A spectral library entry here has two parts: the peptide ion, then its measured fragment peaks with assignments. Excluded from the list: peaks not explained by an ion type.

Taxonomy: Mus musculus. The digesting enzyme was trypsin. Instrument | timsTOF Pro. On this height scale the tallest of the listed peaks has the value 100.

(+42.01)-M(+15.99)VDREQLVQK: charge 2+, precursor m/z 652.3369
[374.240,2] <y3+> / [643.823,3] <prec-NH3++> / [689.289,1] <b5+> / [753.355,3] <b6-CH4SO+> / [817.355,8] <b6+>
[866.436,4] <b7-CH4SO+> / [902.441,2] <a7+> / [930.434,9] <b7+> / [965.504,5] <b8-CH4SO+> / [1001.505,3] <a8+>
[1029.505,9] <b8+> / [1093.566,2] <b9-CH4SO+> / [1114.616,1] <y9+> / [1157.560,2] <b9+> / [1303.666,100] <prec+>
Confidence: 0.99